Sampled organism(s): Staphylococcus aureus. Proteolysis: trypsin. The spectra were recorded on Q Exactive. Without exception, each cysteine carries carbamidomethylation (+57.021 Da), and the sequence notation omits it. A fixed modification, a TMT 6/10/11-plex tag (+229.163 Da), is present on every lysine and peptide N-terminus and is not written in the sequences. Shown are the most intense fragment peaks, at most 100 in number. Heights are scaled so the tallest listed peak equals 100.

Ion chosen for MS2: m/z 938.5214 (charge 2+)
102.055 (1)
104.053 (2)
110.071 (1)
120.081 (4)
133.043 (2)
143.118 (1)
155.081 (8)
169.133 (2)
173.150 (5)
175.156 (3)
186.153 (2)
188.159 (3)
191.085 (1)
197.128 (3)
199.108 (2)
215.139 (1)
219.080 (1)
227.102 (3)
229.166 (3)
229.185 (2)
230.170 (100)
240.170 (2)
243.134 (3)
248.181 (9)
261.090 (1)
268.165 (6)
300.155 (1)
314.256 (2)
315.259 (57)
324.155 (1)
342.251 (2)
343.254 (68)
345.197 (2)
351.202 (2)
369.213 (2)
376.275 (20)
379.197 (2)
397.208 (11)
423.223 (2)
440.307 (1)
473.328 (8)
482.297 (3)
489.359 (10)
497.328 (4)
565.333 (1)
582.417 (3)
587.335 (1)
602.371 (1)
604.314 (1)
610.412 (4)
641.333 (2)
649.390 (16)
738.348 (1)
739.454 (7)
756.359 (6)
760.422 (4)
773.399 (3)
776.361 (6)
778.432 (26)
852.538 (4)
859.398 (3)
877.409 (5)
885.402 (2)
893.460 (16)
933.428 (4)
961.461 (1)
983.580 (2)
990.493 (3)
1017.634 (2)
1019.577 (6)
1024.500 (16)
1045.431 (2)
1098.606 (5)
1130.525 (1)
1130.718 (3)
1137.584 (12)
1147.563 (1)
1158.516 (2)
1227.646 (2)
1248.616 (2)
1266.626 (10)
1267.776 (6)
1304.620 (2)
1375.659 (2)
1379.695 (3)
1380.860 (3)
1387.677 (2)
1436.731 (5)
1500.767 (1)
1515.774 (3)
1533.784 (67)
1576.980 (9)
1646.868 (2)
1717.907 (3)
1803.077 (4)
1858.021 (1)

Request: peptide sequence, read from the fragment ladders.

The precursor is at m/z 938.5214, its charge is 2+, and its neutral mass is 1875.028 Da.

Beginning at water plus a proton (19.018), read the y ions from the C-terminus:
y1 376.275: +357.257 = K(+229.16)
y2 489.359: +113.084 = L/I
y3 649.390: +160.031 = C(+57.02)
y4 778.432: +129.042 = E
y5 893.460: +115.028 = D
y6 1024.500: +131.040 = M
y7 1137.584: +113.084 = L/I
y8 1266.626: +129.042 = E
y10 1436.731: +170.105 = possibly A + V, or G + L/I (order not shown)
y11 1533.784: +97.053 = P
Subtracting the last y ion from MH+: 342.25 = L/I with the terminal +229.16

b series (read from the N-terminus; start 1.007, a proton):
b1 343.254: +342.247 = L/I with the terminal +229.16
b2 440.307: +97.053 = P
b3 497.328: +57.021 = G
b4 610.412: +113.084 = L/I
b5 739.454: +129.042 = E
b6 852.538: +113.084 = L/I
b7 983.580: +131.042 = M
b8 1098.606: +115.026 = D
b9 1227.646: +129.040 = E
b10 1387.677: +160.031 = C(+57.02)
b11 1500.767: +113.090 = L/I
Taking water and the last b ion from MH+ leaves 357.26 = K(+229.16)

IPGIELMDECLK matches; calculated mass 1875.025 Da. The ladders do not distinguish L from I.

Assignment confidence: firm, 99%
Assigned peaks: 376.275 -> y1 +K; 489.359 -> y2 +L; 649.390 -> y3 +C; 778.432 -> y4 +E; 893.460 -> y5 +D; 1024.500 -> y6 +M; 1137.584 -> y7 +L; 1266.626 -> y8 +E; 1436.731 -> y10 +GI; 1533.784 -> y11 +P; 343.254 -> b1 +I; 440.307 -> b2 +P; 497.328 -> b3 +G; 610.412 -> b4 +I; 739.454 -> b5 +E; 852.538 -> b6 +L; 983.580 -> b7 +M; 1098.606 -> b8 +D; 1227.646 -> b9 +E; 1387.677 -> b10 +C; 1500.767 -> b11 +L; 760.422 -> y4-H2O; 1248.616 -> y8-H2O; 1515.774 -> y11-H2O; 315.259 -> a1; 582.417 -> a4; 155.081 -> PG internal; 215.139 -> IE-CO internal; 243.134 -> IE internal; 268.165 -> PGI internal; 300.155 -> GIE internal; 397.208 -> PGIE internal; 641.333 -> PGIELM internal; 102.055 -> imm(E); 104.053 -> imm(M); 133.043 -> imm(C(cam)); 230.170 -> whole tag